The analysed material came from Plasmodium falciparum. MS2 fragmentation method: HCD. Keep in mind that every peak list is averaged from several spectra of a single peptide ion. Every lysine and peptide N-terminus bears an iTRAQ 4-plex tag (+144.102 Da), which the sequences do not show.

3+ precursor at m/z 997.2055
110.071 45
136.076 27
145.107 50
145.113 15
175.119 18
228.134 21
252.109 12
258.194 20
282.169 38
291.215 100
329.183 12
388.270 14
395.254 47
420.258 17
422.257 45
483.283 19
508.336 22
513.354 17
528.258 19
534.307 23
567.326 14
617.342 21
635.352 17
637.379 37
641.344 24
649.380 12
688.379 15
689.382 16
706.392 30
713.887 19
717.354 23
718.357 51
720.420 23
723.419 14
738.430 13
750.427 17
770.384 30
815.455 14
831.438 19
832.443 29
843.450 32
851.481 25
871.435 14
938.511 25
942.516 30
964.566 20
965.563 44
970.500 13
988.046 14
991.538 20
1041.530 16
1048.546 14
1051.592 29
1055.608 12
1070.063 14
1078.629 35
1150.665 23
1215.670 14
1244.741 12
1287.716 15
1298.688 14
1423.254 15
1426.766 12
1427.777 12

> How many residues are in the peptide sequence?
Residues: 23.

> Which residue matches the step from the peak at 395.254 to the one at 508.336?
The residue mass of leucine or isoleucine (L/I) is 113.084, which matches the gap of 113.082.

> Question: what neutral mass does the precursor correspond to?
2988.595 Da. Working: subtract the proton mass 1.00728 from the m/z, then multiply by 3.

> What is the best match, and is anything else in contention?
HILETINIIEENPNHNLTTNIMK
Reliability: 99%
Alternatives: none found

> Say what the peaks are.
291.215 y1 | 422.257 y2 | 649.380 y4 | 750.427 y5 | 964.566 y7 | 1215.670 y9 | 1426.766 y11 | 713.887 y11++ | 282.169 b1 | 395.254 b2 | 508.336 b3 | 637.379 b4 | 738.430 b5 | 965.563 b7 | 483.283 b7++ | 1078.629 b8 | 1070.063 b17++ | 720.420 b5-H2O | 991.538 parent-NH3+++ | 228.134 int. IN | 252.109 int. NH | 329.183 int. TIN | 110.071 immonium H | 145.107 cleaved tag | 1427.777 y11 isotope

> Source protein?
cGMP-specific 3',5'-cyclic phosphodiesterase alpha (PDEalpha, Q8I5V4), residues 517 to 539.

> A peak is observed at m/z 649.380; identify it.
m/z: 649.380 | Ion: y4 | Description: the last 4 residues (NIMK), charge 1+

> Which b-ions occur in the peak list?
b1, b2, b3, b4, b5, b7, b8 and b17.

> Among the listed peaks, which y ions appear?
y1, y2, y4, y5, y7, y9 and y11.